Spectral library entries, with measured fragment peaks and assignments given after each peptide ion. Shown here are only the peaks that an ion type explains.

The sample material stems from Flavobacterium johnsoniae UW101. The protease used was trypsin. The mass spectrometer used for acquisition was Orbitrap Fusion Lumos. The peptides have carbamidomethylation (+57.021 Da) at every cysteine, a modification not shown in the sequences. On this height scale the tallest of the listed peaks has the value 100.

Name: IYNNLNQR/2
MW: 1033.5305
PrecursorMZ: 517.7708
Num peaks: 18
136.075 49 immonium Y
175.118 9 y1
229.093 4 internal NN
249.159 45 a2
277.154 11 b2
278.113 7 internal YN
286.149 2 y2-17
303.177 4 y2
342.177 2 internal NNL
391.196 2 b3
400.193 7 y3-17
417.219 17 y3
530.303 11 y4
644.345 19 y5
741.361 15 y6-17
758.387 100 y6
904.424 11 y7-17
921.449 42 y7
Estimated confidence: very strong

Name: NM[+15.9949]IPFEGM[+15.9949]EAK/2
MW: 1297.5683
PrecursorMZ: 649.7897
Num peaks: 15
120.080 6 immonium F
129.102 14 y1-18
130.086 4 y1-17
147.112 7 y1
245.059 6 b2-17
262.085 100 b2
311.171 9 b3-64
375.170 11 b3
462.709 6 y8(2+)
551.248 6 y5
616.292 5 y6-64
827.357 8 y7
860.412 51 y8-64
924.411 60 y8
973.499 13 y9-64
Estimated confidence: very strong

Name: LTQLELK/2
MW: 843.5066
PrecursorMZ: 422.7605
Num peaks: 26
101.071 15 immonium Q
129.102 28 y1-18
130.086 17 y1-17
147.112 45 y1
187.144 71 a2
197.128 25 b2-18
214.155 10 internal QL-28
215.139 26 b2
225.123 11 internal LE-18
230.113 39 internal TQ
242.149 15 internal QL
243.134 23 internal LE
260.197 64 y2
306.690 10 y5-18(2+)
325.187 14 b3-18
343.197 23 b3
353.182 25 internal QLE-18
371.192 22 internal QLE
371.229 34 y3-18
389.239 33 y3
472.240 23 internal TQLE
502.323 50 y4
612.371 32 y5-18
613.356 50 y5-17
630.381 36 y5
731.429 100 y6
Estimated confidence: very strong